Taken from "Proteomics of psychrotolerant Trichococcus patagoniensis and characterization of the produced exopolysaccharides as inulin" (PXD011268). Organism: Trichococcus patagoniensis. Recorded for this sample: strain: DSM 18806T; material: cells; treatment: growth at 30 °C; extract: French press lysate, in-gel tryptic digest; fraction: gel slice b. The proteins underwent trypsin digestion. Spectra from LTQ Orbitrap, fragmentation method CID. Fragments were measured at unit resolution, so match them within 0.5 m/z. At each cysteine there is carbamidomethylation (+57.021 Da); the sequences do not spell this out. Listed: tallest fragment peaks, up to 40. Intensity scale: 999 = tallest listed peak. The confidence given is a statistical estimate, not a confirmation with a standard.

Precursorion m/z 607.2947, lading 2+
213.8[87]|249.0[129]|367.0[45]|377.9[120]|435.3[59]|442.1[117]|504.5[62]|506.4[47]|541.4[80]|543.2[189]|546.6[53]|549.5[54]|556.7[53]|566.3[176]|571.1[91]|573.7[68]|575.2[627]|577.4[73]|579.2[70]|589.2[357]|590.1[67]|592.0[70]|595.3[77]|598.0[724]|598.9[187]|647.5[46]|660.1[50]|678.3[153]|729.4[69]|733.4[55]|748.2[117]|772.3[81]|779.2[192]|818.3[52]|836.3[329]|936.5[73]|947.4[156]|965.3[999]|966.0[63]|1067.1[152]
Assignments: y6 678.3 | y7 779.2 | y8 836.3 | y9 965.3 | y10++ 556.7 | b2 249.0 | b3 377.9 | b10 1067.1 | y4-H2O 442.1 | y6-H2O 660.1 | y8-H2O 818.3 | y9-H2O 947.4 | b6-H2O 589.2 | a6 579.2 | parent-H2O++ 598.0
Putative peptide: TM[Oxidation]EGTAM[Oxidation]SLLK (0.99)
Modified residues: oxidation on M2 and oxidation on M7
Chemical formula: C49H88N12O19S2
Theoretical neutral mass: 1212.5730 Da
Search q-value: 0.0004
From protein: Phosphate acyltransferase (plsX, A0A2T5IAE9)
Location: 239-249
Observed mass: 1212.575 Da